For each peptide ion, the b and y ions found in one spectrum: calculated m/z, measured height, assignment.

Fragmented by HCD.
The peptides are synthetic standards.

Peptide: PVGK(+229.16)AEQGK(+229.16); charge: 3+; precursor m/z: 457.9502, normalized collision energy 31
197.128 [11%] <b2>; 306.208 [18%] <b4 2+>; 341.726 [7%] <b5 2+>; 376.276 [8%] <y1>; 406.247 [5%] <b6 2+>
433.297 [34%] <y2>; 559.850 [7%] <y6 2+>; 561.356 [32%] <y3>; 588.361 [100%] <y7 2+>; 637.895 [26%] <y8 2+>
690.398 [15%] <y4>; 761.435 [15%] <y5>

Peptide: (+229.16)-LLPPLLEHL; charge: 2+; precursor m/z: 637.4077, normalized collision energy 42
269.161 [38%] <y2>; 343.254 [50%] <b1>; 398.203 [4%] <y3>; 456.338 [100%] <b2>; 511.287 [1%] <y4>
553.391 [8%] <b3>; 721.424 [1%] <y6>; 763.528 [21%] <b5>; 818.477 [4%] <y7>; 876.612 [5%] <b6>
1005.655 [4%] <b7>

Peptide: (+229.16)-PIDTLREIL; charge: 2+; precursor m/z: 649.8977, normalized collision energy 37
132.102 [11%] <y1>; 245.186 [14%] <y2>; 440.307 [16%] <b2>; 463.287 [36%] <b6 2+>; 527.808 [46%] <b7 2+>
530.330 [7%] <y4>; 555.334 [100%] <b3>; 584.350 [22%] <b8 2+>; 656.382 [33%] <b4>; 744.461 [88%] <y6>
769.466 [18%] <b5>; 859.488 [17%] <y7>; 972.572 [12%] <y8>

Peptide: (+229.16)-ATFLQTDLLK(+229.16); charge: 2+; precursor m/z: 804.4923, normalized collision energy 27
301.207 [46%] <b1>; 376.276 [82%] <y1>; 402.255 [35%] <b2>; 489.360 [24%] <y2>; 549.323 [38%] <b3>
602.444 [100%] <y3>; 662.407 [42%] <b4>; 717.471 [16%] <y4>; 790.466 [38%] <b5>; 818.518 [35%] <y5>
891.514 [9%] <b6>; 946.577 [29%] <y6>; 1006.541 [58%] <b7>; 1059.661 [21%] <y7>; 1119.625 [17%] <b8>
1206.729 [10%] <y8>; 1232.709 [23%] <b9>; 1307.777 [19%] <y9>

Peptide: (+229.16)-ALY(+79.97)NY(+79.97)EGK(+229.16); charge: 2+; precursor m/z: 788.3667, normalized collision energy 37
301.207 [100%] <b1>; 376.276 [34%] <y1>; 414.291 [62%] <b2>; 433.297 [64%] <y2>; 562.340 [24%] <y3>
638.267 [2%] <y7 2+>; 657.321 [26%] <b3>; 771.364 [19%] <b4>; 805.369 [12%] <y4>; 919.412 [18%] <y5>
1014.394 [7%] <b5>; 1143.436 [10%] <b6>; 1162.442 [12%] <y6>; 1200.458 [6%] <b7>; 1275.526 [11%] <y7>

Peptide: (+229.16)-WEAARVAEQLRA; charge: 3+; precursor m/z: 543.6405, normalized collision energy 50
246.156 [13%] <y2>; 416.250 [37%] <b1>; 422.237 [24%] <b5 2+>; 471.772 [7%] <b6 2+>; 487.299 [19%] <y4>
507.290 [19%] <b7 2+>; 545.292 [100%] <b2>; 571.811 [31%] <b8 2+>; 616.341 [91%] <y5>; 635.841 [6%] <b9 2+>
687.378 [41%] <y6>; 786.447 [17%] <y7>

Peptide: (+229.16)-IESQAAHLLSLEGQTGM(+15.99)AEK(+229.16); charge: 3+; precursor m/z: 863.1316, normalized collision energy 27
376.276 [25%] <y1>; 483.764 [100%] <b7 2+>; 505.318 [17%] <y2>; 540.306 [100%] <b8 2+>; 576.355 [17%] <y3>
596.848 [92%] <b9 2+>; 640.364 [58%] <b10 2+>; 696.906 [17%] <b11 2+>; 761.427 [92%] <b12 2+>; 780.412 [42%] <y5>
789.938 [25%] <b13 2+>; 829.462 [33%] <b6>; 853.967 [50%] <b14 2+>; 881.460 [33%] <y6>; 904.491 [25%] <b15 2+>
966.521 [8%] <b7>; 1066.540 [33%] <y8>; 1195.583 [17%] <y9>; 1395.699 [8%] <y11>

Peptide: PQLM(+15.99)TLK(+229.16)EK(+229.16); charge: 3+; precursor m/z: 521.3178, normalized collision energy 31
226.119 [62%] <b2>; 339.203 [15%] <b3>; 376.276 [14%] <y1>; 431.792 [25%] <y3 2+>; 486.238 [5%] <b4>
488.334 [19%] <y4 2+>; 505.318 [15%] <y2>; 538.858 [45%] <y5 2+>; 593.839 [2%] <b8 2+>; 612.375 [46%] <y6 2+>
668.917 [100%] <y7 2+>; 732.947 [24%] <y8 2+>

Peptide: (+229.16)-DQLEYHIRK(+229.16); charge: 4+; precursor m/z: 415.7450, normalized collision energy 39
261.511 [12%] <y4 3+>; 266.692 [6%] <y2 2+>; 315.866 [3%] <y5 3+>; 323.234 [26%] <y3 2+>; 345.197 [100%] <b1>
376.276 [26%] <y1>; 391.764 [57%] <y4 2+>; 473.256 [81%] <b2>; 473.295 [53%] <y5 2+>; 532.377 [1%] <y2>
537.817 [74%] <y6 2+>; 586.340 [17%] <b3>; 594.359 [8%] <y7 2+>; 645.461 [1%] <y3>; 715.382 [5%] <b4>

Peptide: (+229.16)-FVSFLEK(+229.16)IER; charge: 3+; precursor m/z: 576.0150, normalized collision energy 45
175.119 [100%] <y1>; 304.162 [13%] <y2>; 377.239 [59%] <b1>; 387.755 [12%] <y4 2+>; 417.246 [10%] <y3>
452.277 [3%] <y5 2+>; 476.307 [44%] <b2>; 508.819 [3%] <y6 2+>; 563.339 [63%] <b3>; 625.869 [8%] <y8 2+>
655.400 [14%] <b7 2+>; 675.403 [13%] <y9 2+>; 710.407 [40%] <b4>; 774.503 [8%] <y4>; 776.463 [5%] <b9 2+>
823.492 [19%] <b5>; 903.546 [9%] <y5>; 952.534 [18%] <b6>; 1016.630 [11%] <y6>; 1163.699 [7%] <y7>
1250.731 [19%] <y8>; 1349.799 [8%] <y9>

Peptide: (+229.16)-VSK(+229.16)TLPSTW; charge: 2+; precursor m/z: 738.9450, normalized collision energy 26
205.097 [4%] <y1>; 306.145 [11%] <y2>; 329.239 [14%] <b1>; 393.177 [1%] <y3>; 416.271 [3%] <b2>
437.792 [14%] <b4 2+>; 490.230 [40%] <y4>; 494.334 [100%] <b5 2+>; 542.860 [7%] <b6 2+>; 586.376 [32%] <b7 2+>
603.314 [3%] <y5>; 636.900 [62%] <b8 2+>; 773.529 [4%] <b3>; 874.576 [8%] <b4>; 987.660 [31%] <b5>
1061.619 [1%] <y7>; 1148.651 [10%] <y8>; 1171.745 [3%] <b7>; 1272.793 [1%] <b8>

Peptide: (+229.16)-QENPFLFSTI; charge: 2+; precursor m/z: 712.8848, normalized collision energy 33
132.102 [8%] <y1>; 233.150 [32%] <y2>; 320.182 [8%] <y3>; 358.229 [5%] <b1>; 487.271 [11%] <b2>
601.314 [100%] <b3>; 845.435 [100%] <b5>; 958.520 [94%] <b6>; 1105.588 [33%] <b7>; 1192.620 [10%] <b8>

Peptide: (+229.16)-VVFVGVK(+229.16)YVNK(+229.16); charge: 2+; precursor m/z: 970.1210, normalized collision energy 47
329.239 [100%] <b1>; 376.276 [13%] <y1>; 428.307 [76%] <b2>; 490.319 [13%] <y2>; 575.375 [41%] <b3>
589.387 [6%] <y3>; 674.444 [13%] <b4>; 731.465 [20%] <b5>; 752.450 [6%] <y4>; 830.534 [6%] <b6>
1109.708 [2%] <y5>; 1187.792 [2%] <b7>; 1265.798 [1%] <y7>

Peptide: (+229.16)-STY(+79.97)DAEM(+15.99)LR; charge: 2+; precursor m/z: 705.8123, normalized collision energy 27
175.119 [77%] <y1>; 288.203 [15%] <y2>; 317.202 [20%] <b1>; 418.250 [4%] <b2>; 435.238 [32%] <y3>
564.281 [9%] <y4>; 635.318 [100%] <y5>; 776.307 [99%] <b4>; 847.344 [12%] <b5>; 976.386 [38%] <b6>
1094.422 [10%] <y8>; 1123.422 [13%] <b7>; 1236.506 [20%] <b8>